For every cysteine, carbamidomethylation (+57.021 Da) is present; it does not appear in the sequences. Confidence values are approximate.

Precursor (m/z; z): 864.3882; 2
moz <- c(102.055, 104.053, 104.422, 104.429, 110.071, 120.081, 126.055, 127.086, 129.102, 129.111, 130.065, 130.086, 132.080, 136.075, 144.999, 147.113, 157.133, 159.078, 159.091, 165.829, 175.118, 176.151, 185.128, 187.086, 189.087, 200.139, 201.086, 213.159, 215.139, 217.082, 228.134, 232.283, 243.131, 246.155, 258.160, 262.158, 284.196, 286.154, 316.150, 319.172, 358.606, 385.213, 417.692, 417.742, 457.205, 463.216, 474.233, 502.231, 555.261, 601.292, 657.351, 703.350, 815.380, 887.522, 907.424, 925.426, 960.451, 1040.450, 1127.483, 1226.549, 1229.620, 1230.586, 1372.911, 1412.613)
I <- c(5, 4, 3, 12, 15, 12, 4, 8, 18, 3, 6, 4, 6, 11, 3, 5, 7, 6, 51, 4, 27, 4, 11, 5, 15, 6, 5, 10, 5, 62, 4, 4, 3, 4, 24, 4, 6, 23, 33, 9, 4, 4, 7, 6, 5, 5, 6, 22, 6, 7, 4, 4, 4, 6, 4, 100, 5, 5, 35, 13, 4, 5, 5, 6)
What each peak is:
y1: 175.118
y4: 555.261
y7: 925.426
y7++: 463.216
y8: 1040.450
y9: 1127.483
y10: 1226.549
b2: 217.082
b3: 316.150
b4: 502.231
b5: 601.292
y7-H2O: 907.424
a2: 189.087
a4: 474.233
int. VW-CO: 258.160
int. VW: 286.154
Imm-E: 102.055
Imm-H: 110.071
Imm-W: 159.091
Ranking:
1. SEVWVSDPSWENHR	99%
Intensity explained: 64%; Backbone bonds with an ion: 8 of 13; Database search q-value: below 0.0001; Protein match: Aromatic-amino-acid transaminase TyrB (tyrB, A0ABR4RGW2); Organism: Bordetella bronchiseptica

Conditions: Organism(s): Bordetella bronchiseptica. Sample conditions: material: cells; medium: Stainer-Scholte medium. Digestion of the proteins employed trypsin. Instrument used: Q Exactive.